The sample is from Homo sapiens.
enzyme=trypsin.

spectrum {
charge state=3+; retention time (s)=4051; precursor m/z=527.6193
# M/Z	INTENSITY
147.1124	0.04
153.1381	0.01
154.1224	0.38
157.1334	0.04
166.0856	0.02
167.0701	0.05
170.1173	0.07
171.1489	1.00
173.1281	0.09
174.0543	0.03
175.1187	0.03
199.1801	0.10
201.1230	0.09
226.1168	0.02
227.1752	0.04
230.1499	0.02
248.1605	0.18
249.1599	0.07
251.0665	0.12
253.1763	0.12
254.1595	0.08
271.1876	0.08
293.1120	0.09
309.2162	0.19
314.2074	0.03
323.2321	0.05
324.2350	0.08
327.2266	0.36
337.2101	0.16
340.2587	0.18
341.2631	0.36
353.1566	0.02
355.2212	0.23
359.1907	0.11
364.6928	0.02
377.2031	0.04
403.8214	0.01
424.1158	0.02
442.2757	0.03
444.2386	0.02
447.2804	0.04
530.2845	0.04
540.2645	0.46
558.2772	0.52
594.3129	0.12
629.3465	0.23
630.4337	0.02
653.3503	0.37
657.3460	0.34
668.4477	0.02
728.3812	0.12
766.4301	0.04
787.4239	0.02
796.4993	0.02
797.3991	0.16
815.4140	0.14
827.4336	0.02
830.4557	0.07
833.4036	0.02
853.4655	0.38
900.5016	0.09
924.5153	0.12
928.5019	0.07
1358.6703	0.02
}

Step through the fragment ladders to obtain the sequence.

Given a precursor m/z of 527.6193 and a charge of 3+, the neutral mass equals 1579.836 Da.

From a start of water plus a proton (19.018), the y ions read from the C-terminal end:
y1 147.1124: +128.0946 = K
y2 248.1605: +101.0481 = T
y3 377.2031: +129.0426 = E
y4 540.2645: +163.0614 = Y
y5 653.3503: +113.0858 = L/I
y6 766.4301: +113.0798 = L/I
y7 853.4655: +87.0354 = S
Going from the last y ion to the whole peptide (MH+): 727.38 = residues not identified by this step

b ions read from the N-terminal end; the starting point is a proton (1.007):
b2 254.1595: +253.1522 = perhaps P + R (order unknown)
b3 444.2386: +190.0791 = W(+3.99)
b4 558.2772: +114.0386 = N
b5 657.3460: +99.0688 = V
b6 728.3812: +71.0352 = A
b7 815.4140: +87.0328 = S
b8 928.5019: +113.0879 = L/I

These singly charged ions give only part of the sequence: {253.1522}W[Trp->Kynurenin]NVASLLYETK. Any L could be I.

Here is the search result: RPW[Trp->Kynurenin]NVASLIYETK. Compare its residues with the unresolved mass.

253.1522 = RP (calculated 253.154)
The peptide's calculated mass is 1579.836 Da.

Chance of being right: 0.90
Fragment assignments: 147.11 -> y1+; 248.16 -> y2+; 377.20 -> y3+; 540.26 -> y4+; 653.35 -> y5+; 766.43 -> y6+; 853.47 -> y7+; 254.16 -> b2+; 444.24 -> b3+; 558.28 -> b4+; 657.35 -> b5+; 728.38 -> b6+; 364.69 -> b6++; 815.41 -> b7+; 928.50 -> b8+; 230.15 -> y2-H2O+; 359.19 -> y3-H2O+; 797.40 -> b7-H2O+; 594.31 -> b10-NH3++; 530.28 -> a4+; 629.35 -> a5+; 787.42 -> a7+; 900.50 -> a8+; 173.13 -> internal-SL-CO; 199.18 -> internal-LI-CO; 201.12 -> internal-SL; 227.18 -> internal-LI; 293.11 -> internal-YE; 314.21 -> internal-SLI